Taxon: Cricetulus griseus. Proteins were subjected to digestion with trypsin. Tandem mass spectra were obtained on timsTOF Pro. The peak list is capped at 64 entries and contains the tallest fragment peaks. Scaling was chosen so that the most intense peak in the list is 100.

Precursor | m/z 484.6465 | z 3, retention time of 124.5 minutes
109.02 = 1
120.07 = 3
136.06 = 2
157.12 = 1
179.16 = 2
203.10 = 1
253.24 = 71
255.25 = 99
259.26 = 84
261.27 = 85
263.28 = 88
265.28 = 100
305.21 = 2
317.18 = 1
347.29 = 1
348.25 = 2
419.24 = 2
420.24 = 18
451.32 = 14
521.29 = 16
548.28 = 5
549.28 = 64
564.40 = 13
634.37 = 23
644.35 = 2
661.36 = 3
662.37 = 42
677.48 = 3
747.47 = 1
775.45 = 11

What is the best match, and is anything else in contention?
(tmtpro)-DIELLLK(tmtpro)
Conf.: high

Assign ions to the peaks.
b3 = 662.37 | a3 = 634.37 | b1 = 420.24 | y1 = 451.32 | y2 = 564.40 | b4 = 775.45 | b3-H2O = 644.35

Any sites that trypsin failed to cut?
None were missed.